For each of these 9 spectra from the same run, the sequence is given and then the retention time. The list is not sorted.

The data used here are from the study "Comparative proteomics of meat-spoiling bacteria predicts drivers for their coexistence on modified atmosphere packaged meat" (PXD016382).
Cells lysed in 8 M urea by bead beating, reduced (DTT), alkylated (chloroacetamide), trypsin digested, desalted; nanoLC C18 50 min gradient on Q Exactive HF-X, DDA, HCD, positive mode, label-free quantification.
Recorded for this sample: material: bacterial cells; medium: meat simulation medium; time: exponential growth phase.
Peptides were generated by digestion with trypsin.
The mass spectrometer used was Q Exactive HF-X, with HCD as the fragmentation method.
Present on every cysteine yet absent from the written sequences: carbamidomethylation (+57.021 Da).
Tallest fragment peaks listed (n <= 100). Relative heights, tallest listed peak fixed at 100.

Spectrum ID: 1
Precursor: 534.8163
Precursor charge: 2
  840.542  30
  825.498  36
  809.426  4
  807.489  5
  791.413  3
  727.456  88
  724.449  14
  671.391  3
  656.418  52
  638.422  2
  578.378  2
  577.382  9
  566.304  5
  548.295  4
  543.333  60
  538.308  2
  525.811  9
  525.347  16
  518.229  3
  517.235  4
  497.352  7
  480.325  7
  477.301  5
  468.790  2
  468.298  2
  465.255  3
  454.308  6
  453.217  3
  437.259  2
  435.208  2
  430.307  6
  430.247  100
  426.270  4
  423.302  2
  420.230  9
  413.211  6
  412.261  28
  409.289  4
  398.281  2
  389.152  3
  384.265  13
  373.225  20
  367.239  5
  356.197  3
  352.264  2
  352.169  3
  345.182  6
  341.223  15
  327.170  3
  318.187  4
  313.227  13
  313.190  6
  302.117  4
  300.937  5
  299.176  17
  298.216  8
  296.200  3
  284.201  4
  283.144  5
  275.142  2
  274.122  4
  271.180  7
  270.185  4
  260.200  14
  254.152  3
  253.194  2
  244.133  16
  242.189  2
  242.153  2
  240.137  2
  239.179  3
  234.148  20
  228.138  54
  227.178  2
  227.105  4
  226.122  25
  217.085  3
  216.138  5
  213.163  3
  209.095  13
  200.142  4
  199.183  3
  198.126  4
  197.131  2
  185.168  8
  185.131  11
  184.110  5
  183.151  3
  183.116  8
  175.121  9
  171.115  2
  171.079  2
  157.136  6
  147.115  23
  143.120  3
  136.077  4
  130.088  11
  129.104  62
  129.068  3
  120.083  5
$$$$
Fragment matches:
ion	m/z
y1	147.115
y2	260.200
y4	430.307
y5	577.382
y6	724.449
y7	825.498
y8++	477.301
b2	244.133
b3	345.182
b7	809.426
y1-H2O	129.104
y1-NH3	130.088
y2-H2O	242.189
y7-H2O	807.489
y8-H2O++	468.298
y8-NH3++	468.790
b2-H2O	226.122
b2-NH3	227.105
b3-H2O	327.170
b7-H2O	791.413
a2	216.138
precursor-H2O++	525.811
immonium F	120.083
Hits: {"DKTFFGLIK": 0.99}
Eluted at 52.7 min

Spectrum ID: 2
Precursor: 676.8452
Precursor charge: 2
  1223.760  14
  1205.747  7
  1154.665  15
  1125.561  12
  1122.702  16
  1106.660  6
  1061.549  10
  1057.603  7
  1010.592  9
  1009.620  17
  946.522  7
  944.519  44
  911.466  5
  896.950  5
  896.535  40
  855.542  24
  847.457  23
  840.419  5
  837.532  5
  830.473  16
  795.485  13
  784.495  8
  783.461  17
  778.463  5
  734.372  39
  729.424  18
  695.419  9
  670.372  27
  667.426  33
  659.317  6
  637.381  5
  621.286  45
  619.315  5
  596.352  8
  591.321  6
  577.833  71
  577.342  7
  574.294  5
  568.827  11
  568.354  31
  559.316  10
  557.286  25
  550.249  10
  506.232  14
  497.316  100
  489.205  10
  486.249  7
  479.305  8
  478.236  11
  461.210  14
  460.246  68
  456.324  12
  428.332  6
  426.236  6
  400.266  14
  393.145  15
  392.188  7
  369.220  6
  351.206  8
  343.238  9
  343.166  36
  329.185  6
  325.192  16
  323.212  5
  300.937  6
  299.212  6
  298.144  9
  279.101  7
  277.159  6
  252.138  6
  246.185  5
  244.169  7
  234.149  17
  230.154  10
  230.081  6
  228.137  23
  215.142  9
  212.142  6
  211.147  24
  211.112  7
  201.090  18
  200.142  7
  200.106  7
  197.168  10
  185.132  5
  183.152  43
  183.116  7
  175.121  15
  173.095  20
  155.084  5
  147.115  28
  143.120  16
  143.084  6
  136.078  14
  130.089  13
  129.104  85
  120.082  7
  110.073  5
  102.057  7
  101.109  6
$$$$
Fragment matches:
ion	m/z
y1	175.121
y4	550.249
y5	621.286
y6	734.372
y7	847.457
y9	1125.561
b2	228.137
b3	343.166
b4	506.232
b5	619.315
y4-CH4SO	486.249
y5-CH4SO	557.286
y6-CH4SO	670.372
y7-CH4SO	783.461
y8-CH4SO	946.522
y9-CH4SO	1061.549
b2-NH3	211.112
b4-NH3	489.205
a2	200.142
a4	478.236
a5	591.321
immonium Y	136.078
Hits: {"LNDYLIANNM(ox)R": 0.99}
Apparently also in the isolation window: KTLLTQVAPPGVK (2+), giving y1 147.115, b2 230.154, y2 246.185, b3 343.238, b4 456.324, y5 497.316, y6 568.354, y7 667.426, y8 795.485, b8 855.542, y9 896.535, y10 1009.620, y11 1122.702, b12 1205.747, y12 1223.760
Eluted at 41.8 min

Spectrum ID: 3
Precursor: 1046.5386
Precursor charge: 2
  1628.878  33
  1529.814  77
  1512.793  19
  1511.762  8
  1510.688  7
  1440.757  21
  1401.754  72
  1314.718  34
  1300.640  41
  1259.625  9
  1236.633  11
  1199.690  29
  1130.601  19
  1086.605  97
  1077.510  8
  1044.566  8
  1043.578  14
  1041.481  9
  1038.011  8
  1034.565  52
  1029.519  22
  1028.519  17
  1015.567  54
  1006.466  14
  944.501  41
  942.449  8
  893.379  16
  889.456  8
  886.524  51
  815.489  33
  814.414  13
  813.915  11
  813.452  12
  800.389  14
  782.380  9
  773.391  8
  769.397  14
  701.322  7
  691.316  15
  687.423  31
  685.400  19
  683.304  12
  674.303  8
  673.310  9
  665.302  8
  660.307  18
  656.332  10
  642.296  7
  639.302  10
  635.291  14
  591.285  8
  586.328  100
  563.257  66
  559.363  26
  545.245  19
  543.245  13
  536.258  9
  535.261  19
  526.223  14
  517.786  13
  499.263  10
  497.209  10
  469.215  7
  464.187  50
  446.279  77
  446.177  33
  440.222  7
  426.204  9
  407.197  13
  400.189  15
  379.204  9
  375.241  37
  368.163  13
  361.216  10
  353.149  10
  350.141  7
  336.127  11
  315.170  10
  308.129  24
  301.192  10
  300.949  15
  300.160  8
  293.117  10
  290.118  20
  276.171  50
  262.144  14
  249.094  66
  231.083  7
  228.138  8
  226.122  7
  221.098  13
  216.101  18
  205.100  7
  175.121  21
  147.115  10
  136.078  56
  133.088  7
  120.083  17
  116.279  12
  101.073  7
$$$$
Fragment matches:
ion	m/z
y1	175.121
y2	276.171
y3	375.241
y4	446.279
y5	559.363
y6	687.423
y7	815.489
y8	886.524
y9	1015.567
y10	1086.605
y11	1199.690
y12	1314.718
y13	1401.754
y14	1529.814
y15	1628.878
b2	249.094
b3	336.127
b4	464.187
b5	563.257
b6	691.316
b8	893.379
b9	1006.466
b10	1077.510
y14-NH3	1512.793
b2-H2O	231.083
b4-CH4SO	400.189
b4-H2O	446.177
b5-H2O	545.245
b6-H2O	673.310
a2	221.098
a3	308.129
a5	535.261
internal SQ	216.101
internal QV	228.138
internal DIA	300.160
internal SQV	315.170
immonium Q	101.073
Hits: {"M(ox)TSQVQSDIAEAQQIAVTR": 0.99}
Eluted at 51.2 min

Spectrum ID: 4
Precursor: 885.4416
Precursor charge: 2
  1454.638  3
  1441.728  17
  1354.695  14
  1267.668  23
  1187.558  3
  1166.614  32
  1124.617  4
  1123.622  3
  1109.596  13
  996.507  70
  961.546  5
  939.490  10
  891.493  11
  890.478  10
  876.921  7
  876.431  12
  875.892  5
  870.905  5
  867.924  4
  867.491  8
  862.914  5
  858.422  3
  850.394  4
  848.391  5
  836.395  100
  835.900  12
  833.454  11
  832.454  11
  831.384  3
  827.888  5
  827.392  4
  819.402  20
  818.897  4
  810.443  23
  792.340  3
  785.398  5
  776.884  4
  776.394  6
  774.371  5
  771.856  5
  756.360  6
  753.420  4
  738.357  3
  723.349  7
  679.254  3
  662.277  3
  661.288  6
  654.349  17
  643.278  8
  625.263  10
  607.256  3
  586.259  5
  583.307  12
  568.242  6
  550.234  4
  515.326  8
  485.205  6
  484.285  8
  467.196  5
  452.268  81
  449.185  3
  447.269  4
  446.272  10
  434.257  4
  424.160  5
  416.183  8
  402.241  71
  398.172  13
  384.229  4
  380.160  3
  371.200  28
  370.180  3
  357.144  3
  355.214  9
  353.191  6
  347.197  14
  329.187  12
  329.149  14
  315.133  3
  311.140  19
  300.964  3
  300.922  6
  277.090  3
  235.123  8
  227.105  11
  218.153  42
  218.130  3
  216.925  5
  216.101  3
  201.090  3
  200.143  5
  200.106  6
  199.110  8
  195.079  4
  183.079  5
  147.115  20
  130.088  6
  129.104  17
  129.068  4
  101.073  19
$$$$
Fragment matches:
ion	m/z
y1	147.115
y2	218.153
y3	355.214
y4	452.268
y5	583.307
y6	654.349
y7	753.420
y8	810.443
y9	939.490
y10	996.507
y11	1109.596
y12	1166.614
y13	1267.668
y14	1354.695
y15	1441.728
y16++	785.398
b2	201.090
b3	329.149
b4	416.183
b7	661.288
b8	774.371
b13	1187.558
y1-H2O	129.104
y1-NH3	130.088
y2-H2O	200.143
y4-H2O	434.257
y16-H2O++	776.394
y16-NH3++	776.884
b2-H2O	183.079
b3-H2O	311.140
b4-H2O	398.172
b5-H2O	485.205
b6-H2O	586.259
b7-H2O	643.278
b8-H2O	756.360
precursor-H2O++	876.431
precursor-NH3++	876.921
internal AQ	200.106
internal QS	216.101
internal PH	235.123
internal TGIG	329.187
immonium Q	101.073
Hits: {"EAQSSTGIGEGVAMPHAK": 0.99}
Eluted at 36.2 min

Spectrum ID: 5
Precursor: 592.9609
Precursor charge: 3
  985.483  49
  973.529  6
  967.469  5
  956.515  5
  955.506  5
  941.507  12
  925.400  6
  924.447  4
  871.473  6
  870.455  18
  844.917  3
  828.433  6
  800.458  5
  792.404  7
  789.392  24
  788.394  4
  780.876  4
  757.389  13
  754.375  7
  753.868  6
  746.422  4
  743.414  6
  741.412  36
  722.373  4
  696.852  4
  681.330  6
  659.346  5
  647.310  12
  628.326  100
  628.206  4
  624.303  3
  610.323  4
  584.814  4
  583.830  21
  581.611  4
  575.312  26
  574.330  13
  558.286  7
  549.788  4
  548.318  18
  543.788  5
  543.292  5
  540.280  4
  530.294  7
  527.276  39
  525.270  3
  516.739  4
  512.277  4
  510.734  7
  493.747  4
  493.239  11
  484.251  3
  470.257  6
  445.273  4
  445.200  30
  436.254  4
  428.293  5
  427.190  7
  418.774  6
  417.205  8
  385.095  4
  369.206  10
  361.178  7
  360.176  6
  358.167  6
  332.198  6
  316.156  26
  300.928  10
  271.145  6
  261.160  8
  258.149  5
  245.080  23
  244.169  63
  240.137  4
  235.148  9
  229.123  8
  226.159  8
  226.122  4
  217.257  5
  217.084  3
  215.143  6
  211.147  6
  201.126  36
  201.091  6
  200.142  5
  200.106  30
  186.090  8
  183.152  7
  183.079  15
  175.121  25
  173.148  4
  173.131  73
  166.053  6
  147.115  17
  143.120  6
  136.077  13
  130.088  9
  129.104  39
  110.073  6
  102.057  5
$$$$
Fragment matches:
ion	m/z
y1	147.115
y2	261.160
y3	332.198
y5	574.330
y7	792.404
y9++	525.270
y11++	647.310
y12++	696.852
y13++	753.868
y14++	789.392
b2	200.106
b3	271.145
b5	484.251
b9	985.483
b9++	493.239
y1-H2O	129.104
y1-NH3	130.088
y14-CH4SO++	757.389
y14-NH3++	780.876
y15-NH3++	844.917
b2-NH3	183.079
b9-H2O	967.469
immonium E	102.057
y13++ iso1	754.375
Hits: {"AQANVDEEKAM(ox)ELANK": 0.99}
Apparently also in the isolation window: SLDEITGTGHR (2+), giving y1 175.121, b2 201.126, b3 316.156, y3 369.206, b4 445.200, y4 470.257, y5 527.276, b5 558.286, y6 628.326, y7 741.412, y8 870.455
Eluted at 32.4 min

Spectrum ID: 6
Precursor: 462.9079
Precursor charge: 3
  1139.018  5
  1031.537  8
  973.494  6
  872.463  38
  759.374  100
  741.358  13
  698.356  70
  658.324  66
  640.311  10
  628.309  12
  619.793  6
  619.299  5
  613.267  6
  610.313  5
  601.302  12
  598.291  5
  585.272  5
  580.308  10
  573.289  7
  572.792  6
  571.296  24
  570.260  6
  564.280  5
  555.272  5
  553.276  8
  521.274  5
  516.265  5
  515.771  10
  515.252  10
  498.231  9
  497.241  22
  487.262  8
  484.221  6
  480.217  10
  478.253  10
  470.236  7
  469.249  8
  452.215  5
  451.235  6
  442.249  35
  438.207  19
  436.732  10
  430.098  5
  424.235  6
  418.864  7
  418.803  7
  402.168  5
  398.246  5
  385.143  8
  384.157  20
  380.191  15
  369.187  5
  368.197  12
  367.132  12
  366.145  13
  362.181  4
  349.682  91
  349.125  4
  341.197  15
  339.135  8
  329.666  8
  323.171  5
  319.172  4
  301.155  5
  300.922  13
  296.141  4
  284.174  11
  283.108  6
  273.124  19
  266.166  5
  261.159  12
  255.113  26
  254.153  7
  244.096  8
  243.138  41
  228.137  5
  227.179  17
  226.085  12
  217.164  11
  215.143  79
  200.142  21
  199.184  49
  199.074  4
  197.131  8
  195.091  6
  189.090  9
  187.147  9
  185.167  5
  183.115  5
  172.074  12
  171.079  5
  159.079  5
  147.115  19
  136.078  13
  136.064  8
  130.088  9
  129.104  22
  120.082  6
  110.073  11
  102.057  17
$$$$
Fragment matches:
ion	m/z
y1	147.115
y2	284.174
y3	341.197
y4	442.249
y5	571.296
y6	658.324
y6++	329.666
y7	759.374
y7++	380.191
y8	872.463
y8++	436.732
y9	973.494
y9++	487.262
y10++	515.771
y11++	572.792
b2	243.138
b5	515.252
y1-H2O	129.104
y1-NH3	130.088
y2-H2O	266.166
y4-H2O	424.235
y5-H2O	553.276
y6-H2O	640.311
y7-H2O	741.358
y9-H2O++	478.253
y11-NH3++	564.280
y12-H2O++	628.309
b5-H2O	497.241
b5-NH3	498.231
a2	215.143
internal GT	159.079
internal TS-H2O	171.079
internal NG	172.074
internal TS	189.090
internal GH	195.091
internal EN-H2O	226.085
internal EN	244.096
internal NGT-H2O	255.113
internal NGT	273.124
internal TGH	296.141
internal ENGT	402.168
immonium E	102.057
immonium H	110.073
y11++ iso1	573.289
Hits: {"IENGTITSETGHK": 0.99}
Eluted at 26.6 min

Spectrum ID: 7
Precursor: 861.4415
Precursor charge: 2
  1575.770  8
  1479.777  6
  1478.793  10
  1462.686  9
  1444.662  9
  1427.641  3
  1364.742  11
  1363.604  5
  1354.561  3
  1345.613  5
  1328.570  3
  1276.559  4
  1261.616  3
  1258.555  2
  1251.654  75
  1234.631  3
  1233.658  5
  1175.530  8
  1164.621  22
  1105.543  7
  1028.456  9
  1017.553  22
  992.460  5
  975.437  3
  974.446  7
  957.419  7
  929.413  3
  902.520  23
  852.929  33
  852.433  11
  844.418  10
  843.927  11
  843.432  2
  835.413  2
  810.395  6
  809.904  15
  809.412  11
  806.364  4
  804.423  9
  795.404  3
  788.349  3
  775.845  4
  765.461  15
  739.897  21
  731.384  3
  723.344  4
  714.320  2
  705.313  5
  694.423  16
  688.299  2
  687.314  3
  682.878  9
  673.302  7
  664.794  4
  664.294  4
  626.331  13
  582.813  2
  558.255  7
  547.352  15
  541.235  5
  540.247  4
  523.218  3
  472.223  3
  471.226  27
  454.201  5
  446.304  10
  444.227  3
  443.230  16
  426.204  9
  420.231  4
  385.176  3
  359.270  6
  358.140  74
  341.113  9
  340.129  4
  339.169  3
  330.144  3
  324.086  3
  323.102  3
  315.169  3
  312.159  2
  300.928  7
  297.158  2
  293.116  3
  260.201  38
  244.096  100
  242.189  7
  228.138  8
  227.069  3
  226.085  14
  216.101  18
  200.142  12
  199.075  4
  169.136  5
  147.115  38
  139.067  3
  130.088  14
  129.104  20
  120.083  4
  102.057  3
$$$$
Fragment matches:
ion	m/z
y1	147.115
y2	260.201
y3	359.270
y4	446.304
y5	547.352
y6	694.423
y7	765.461
y8	902.520
y9	1017.553
y10	1164.621
y10++	582.813
y11	1251.654
y11++	626.331
y12	1364.742
y12++	682.878
y13	1478.793
y13++	739.897
y14++	804.423
b2	244.096
b3	358.140
b4	471.226
b5	558.255
b8	957.419
b9	1028.456
b10	1175.530
b12	1363.604
b13	1462.686
b14	1575.770
y1-H2O	129.104
y1-NH3	130.088
y2-H2O	242.189
y11-NH3	1234.631
y13-NH3++	731.384
b2-H2O	226.085
b2-NH3	227.069
b3-H2O	340.129
b3-NH3	341.113
b4-NH3	454.201
b5-H2O	540.247
b5-NH3	541.235
b6-H2O	687.314
b6-NH3	688.299
b11-H2O	1258.555
b12-H2O++	673.302
b13-H2O	1444.662
a2	216.101
a3	330.144
a4	443.230
precursor-H2O++	852.433
precursor-NH3++	852.929
internal NI-CO	200.142
internal NI	228.138
internal NIS-H2O	297.158
internal NIS	315.169
immonium E	102.057
immonium F	120.083
Hits: {"NENISFDHAFTSVLK": 0.99}
Eluted at 52.9 min

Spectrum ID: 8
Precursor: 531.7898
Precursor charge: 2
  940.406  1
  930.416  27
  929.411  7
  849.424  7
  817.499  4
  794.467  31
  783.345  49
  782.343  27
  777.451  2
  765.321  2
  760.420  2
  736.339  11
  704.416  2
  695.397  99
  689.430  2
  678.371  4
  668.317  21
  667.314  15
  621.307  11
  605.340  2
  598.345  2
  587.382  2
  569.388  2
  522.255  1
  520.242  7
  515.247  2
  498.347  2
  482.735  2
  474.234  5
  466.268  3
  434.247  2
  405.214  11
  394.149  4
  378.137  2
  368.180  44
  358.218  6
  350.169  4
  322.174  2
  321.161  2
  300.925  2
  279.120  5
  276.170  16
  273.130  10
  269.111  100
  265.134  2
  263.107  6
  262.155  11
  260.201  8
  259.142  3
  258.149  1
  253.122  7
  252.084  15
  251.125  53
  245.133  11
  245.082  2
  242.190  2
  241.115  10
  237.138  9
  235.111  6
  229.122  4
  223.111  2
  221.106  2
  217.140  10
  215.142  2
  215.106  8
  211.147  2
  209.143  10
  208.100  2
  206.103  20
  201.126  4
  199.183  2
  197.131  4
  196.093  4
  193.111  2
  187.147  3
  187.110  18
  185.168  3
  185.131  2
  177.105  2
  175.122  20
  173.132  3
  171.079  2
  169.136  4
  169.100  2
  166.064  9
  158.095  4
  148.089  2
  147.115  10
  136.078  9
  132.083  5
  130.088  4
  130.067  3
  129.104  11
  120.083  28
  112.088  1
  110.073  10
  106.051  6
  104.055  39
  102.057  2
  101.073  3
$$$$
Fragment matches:
ion	m/z
y1	175.122
y4	598.345
y5	695.397
y6	794.467
y7++	466.268
b2	269.111
b3	368.180
y1-NH3	158.095
y2-NH3	321.161
y3-NH3	434.247
y5-NH3	678.371
b3-H2O	350.169
a2	241.115
internal VP-CO	169.136
internal VP	197.131
internal HV-CO	209.143
internal HV	237.138
internal PF	245.133
internal PFI	358.218
immonium M	104.055
immonium H	110.073
immonium R-NH3	112.088
immonium F	120.083
immonium Y	136.078
Hits: {"MHVPFIYR": 0.99}
Eluted at 46.6 min

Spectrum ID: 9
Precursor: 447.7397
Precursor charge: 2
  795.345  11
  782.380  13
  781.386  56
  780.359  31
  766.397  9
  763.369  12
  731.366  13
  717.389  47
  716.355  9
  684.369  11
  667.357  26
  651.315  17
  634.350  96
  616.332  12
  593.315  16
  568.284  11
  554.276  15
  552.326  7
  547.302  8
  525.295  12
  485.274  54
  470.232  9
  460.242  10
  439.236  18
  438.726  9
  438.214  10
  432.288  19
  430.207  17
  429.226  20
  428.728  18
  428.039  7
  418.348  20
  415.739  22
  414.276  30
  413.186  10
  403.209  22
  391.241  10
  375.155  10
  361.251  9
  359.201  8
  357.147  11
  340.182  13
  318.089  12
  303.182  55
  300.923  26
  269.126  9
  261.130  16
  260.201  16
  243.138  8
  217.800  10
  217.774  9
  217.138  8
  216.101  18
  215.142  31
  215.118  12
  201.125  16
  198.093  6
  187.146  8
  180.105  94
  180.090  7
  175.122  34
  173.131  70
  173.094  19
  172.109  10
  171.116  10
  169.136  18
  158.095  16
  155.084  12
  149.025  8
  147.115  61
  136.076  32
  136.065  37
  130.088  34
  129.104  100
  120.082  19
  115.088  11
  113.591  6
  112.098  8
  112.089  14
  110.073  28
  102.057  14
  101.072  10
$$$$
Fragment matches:
ion	m/z
y1	147.115
y2	260.201
y3	361.251
y4	432.288
y6	634.350
y7	781.386
b2	261.130
y1-H2O	129.104
y1-NH3	130.088
y4-H2O	414.276
y6-H2O	616.332
y7-CH4SO	717.389
y7-H2O	763.369
b5-CH4SO	470.232
b7-CH4SO	684.369
precursor-CH4SO++	415.739
internal SDAT	375.155
Hits: {"IM(ox)SDATLK": 0.99}
Eluted at 28.5 min